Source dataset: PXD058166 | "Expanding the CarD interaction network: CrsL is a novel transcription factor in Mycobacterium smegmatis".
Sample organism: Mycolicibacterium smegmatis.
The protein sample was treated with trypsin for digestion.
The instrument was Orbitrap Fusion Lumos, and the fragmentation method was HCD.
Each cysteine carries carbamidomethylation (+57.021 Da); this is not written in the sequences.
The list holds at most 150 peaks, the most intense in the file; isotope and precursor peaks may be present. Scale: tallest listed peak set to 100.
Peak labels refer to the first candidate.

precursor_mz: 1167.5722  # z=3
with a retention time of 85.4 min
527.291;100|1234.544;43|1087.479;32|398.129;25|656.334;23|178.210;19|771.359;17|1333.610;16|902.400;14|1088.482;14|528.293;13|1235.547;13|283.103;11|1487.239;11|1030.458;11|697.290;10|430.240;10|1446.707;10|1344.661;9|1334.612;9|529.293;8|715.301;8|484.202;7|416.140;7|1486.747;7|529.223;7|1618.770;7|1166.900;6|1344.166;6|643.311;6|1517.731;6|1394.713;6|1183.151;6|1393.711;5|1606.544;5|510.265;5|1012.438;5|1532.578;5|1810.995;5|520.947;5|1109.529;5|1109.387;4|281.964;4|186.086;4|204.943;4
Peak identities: 186.09 is int. AN; 283.10 is b3-H2O; 398.13 is b4-H2O; 416.14 is b4; 430.24 is y4; 510.27 is y5-NH3; 527.29 is y5; 528.29 is y5 iso1; 529.22 is b5; 529.29 is y5 iso2; 656.33 is y6; 697.29 is b6-H2O; 715.30 is b6; 771.36 is y7; 902.40 is y8; 1012.44 is y9-H2O; 1030.46 is y9; 1087.48 is y10; 1088.48 is y10 iso1; 1109.53 is b10-H2O; 1234.54 is y11; 1235.55 is y11 iso1; 1333.61 is y12; 1334.61 is y12 iso1; 1344.17 is y25^2; 1344.66 is y25^2 iso1; 1393.71 is y26^2; 1446.71 is y13; 1486.75 is y27^2; 1487.24 is y27^2 iso1; 1517.73 is y14; 1618.77 is y15
Call: EGNDLWVELADANVLKDTALVFGQMDEPPGTR
Confidence: 99%
Could also be: nothing close
Backbone bonds with an ion: 16 of 31
Source protein: ATP synthase subunit beta (atpD, A0R200)
Measured neutral mass: 3499.695 Da
Order taken from the database: E1-D4, E8-D17, P29-R32